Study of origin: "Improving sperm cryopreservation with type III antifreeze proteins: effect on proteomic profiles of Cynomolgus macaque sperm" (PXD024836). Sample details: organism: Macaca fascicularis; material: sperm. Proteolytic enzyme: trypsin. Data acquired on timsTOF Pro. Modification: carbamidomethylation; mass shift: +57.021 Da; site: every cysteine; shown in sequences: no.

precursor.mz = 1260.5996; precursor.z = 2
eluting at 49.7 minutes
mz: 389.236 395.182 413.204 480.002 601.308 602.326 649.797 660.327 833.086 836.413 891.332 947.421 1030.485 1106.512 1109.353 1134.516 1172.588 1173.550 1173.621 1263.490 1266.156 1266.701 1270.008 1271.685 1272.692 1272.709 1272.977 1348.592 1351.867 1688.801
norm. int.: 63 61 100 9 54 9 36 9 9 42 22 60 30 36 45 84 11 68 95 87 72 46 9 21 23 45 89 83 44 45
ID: STGIEISTESEDVPQLSGETAIEK
Probability correct: 0.60
Observed mass: 2519.185 Da
Marked peaks: 389.236 -> y3; 601.308 -> b6; 1106.512 -> a11; 1134.516 -> b11; 1172.588 -> y11; 1271.685 -> y12; 1272.692 -> y12 isotope; 1348.592 -> b13